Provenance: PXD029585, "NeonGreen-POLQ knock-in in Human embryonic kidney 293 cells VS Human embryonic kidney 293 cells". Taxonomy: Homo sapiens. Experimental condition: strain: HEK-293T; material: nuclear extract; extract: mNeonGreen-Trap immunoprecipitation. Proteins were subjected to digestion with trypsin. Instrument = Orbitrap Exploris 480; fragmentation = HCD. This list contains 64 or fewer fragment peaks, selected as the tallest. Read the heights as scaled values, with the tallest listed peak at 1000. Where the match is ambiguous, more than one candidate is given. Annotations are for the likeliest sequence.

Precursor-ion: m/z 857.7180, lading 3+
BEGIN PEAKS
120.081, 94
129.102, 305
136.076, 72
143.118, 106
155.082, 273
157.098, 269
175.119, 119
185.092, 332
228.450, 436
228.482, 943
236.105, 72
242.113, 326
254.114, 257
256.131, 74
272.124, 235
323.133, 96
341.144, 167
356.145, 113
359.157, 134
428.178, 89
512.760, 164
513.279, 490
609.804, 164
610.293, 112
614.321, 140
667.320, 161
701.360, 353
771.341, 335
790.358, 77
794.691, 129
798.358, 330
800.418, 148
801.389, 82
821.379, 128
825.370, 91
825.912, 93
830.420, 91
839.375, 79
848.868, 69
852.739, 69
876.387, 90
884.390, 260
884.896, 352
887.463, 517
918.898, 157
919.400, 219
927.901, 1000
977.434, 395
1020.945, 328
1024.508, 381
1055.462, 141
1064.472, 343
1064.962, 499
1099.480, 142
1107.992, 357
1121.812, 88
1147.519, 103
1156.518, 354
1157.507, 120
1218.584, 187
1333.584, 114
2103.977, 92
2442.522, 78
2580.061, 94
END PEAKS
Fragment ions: 175.119 = y1, 513.279 = y5, 614.321 = y6, 701.360 = y7, 800.418 = y8, 887.463 = y9, 1024.508 = y10, 512.760 = y10++, 1218.584 = y12, 609.804 = y12++, 667.320 = y13++, 798.358 = y15++, 884.390 = y17++, 927.901 = y18++, 977.434 = y19++, 1020.945 = y20++, 1064.472 = y21++, 1107.992 = y22++, 1156.518 = y23++, 771.341 = y23+++, 918.898 = y18-H2O++, 919.400 = y18-NH3++, 1055.462 = y21-H2O++, 1099.480 = y22-NH3++, 1147.519 = y23-H2O++, 155.082 = b2-H2O, 242.113 = b3-H2O, 157.098 = internal-SP-CO, 185.092 = internal-SP, 254.114 = internal-SPS-H2O, 256.131 = internal-TPG, 272.124 = internal-SPS, 359.157 = internal-SPSS, 120.081 = F immonium, 884.896 = y17++ M+1
Match: ATSPSSSVSGDFDDGHHSVSTPGPSR - 0.99
Chemical formula: C105H159N33O43
Share of listed intensity explained: 68%
Taxon: Homo sapiens
Order taken from the database: A1-S3, G10-D11, F12-D13, G15-H16, P22-S25